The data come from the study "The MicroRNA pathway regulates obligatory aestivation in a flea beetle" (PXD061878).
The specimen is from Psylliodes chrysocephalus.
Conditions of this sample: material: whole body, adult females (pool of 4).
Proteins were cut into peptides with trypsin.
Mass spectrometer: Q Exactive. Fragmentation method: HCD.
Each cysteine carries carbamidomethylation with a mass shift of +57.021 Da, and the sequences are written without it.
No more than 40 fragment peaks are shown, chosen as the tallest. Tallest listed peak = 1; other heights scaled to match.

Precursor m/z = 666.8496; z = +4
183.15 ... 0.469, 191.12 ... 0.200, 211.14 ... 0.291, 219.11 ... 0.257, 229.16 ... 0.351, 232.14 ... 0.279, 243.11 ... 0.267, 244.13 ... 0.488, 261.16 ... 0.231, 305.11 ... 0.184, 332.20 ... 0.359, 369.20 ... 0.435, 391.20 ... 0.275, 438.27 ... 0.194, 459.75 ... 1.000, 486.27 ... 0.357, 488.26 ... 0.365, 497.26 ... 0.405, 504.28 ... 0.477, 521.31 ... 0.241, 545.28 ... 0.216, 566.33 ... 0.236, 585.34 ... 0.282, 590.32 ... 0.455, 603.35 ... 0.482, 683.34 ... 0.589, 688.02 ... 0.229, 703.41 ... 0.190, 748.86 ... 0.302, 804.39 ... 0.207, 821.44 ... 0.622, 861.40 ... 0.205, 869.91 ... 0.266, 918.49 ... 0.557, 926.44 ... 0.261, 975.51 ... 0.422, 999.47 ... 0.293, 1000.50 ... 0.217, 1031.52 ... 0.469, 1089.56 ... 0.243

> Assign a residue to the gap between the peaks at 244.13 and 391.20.
The interval measures 147.07 and matches phenylalanine (F), residue mass 147.07.

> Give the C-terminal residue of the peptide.
Arginine, i.e. R.

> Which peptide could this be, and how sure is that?
1. TAAFLVPILNQMFENGPPNIQHGR, almost certain

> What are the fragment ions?
183.15 = int PI-CO; 191.12 = int AF-CO; 211.14 = int PI; 219.11 = int AF; 232.14 = y2; 243.11 = int NQ; 244.13 = b3; 261.16 = int FL; 332.20 = int AFL; 369.20 = y3; 391.20 = b4; 438.27 = int PILN; 459.75 = y8++; 486.27 = b5-H2O; 488.26 = y9++; 497.26 = y4; 504.28 = b5; 545.28 = y10++; 566.33 = int PILNQ; 585.34 = b6-H2O; 603.35 = b6; 683.34 = y12++; 688.02 = y18+++; 748.86 = y13++; 821.44 = y7; 861.40 = y15-NH3++; 869.91 = y15++; 918.49 = y8; 926.44 = y16++; 975.51 = y9; 1031.52 = y18++; 1089.56 = y10

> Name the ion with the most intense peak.
m/z: 459.75 | Ion: y8++ | Description: the last 8 residues (PPNIQHGR), charge 2+

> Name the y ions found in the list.
y2, y3, y4, y7, y8, y9, y10, y12, y13, y15, y16 and y18.

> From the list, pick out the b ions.
b3, b4, b5 and b6.